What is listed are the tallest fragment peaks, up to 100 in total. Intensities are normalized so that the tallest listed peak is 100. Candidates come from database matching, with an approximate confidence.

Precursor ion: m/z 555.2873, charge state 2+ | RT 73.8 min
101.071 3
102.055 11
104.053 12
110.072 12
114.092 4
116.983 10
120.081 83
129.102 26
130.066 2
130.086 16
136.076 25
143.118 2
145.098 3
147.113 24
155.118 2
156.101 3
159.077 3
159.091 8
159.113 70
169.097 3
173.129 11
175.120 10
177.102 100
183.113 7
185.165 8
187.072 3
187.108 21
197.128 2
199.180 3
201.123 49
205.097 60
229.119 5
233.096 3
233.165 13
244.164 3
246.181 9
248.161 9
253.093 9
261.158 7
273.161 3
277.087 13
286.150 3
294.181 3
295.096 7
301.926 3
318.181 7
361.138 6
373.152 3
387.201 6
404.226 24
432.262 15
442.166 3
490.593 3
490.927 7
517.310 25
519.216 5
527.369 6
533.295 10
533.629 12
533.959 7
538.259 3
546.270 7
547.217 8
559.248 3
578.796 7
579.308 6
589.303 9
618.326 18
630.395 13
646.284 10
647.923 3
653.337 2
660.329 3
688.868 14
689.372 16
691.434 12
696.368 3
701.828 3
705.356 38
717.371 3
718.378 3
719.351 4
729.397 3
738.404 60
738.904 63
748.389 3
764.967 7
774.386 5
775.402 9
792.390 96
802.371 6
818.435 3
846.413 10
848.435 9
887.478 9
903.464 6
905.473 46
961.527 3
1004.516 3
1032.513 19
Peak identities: {"147.113": "y1 +K", "246.181": "y2 +V", "432.262": "y3 +W", "618.326": "y5 +GE", "705.356": "y6 +S", "792.390": "y7 +S", "905.473": "y8 +L", "205.097": "b2 +GF", "318.181": "b3 +L", "129.102": "y1-H2O", "130.086": "y1-NH3", "387.201": "b4-H2O", "177.102": "a2", "361.138": "SSGE internal", "373.152": "GEW internal", "102.055": "immonium E", "120.081": "immonium F", "159.091": "immonium W"}
Candidates, best first:
1. GFLSSGEWVK (99%)
PTMs: none
Molecular formula: C52H76N12O15
Precursor mass error: +4.3 ppm
Share of listed intensity explained: 42%
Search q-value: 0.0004
Organism: Mus musculus
Neutral mass: 1108.560 Da
Residues the ladder does not order: G1-F2, G6-E7

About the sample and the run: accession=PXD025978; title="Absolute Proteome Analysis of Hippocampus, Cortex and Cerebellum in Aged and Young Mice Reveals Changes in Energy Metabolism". Biological source: Mus musculus. The sample: strain: C57BL/10J; extract: SDS lysate, MED FASP LysC and trypsin digest. The peptides come from proteins digested with trypsin. Fragment spectra were generated by HCD and measured on Q Exactive HF.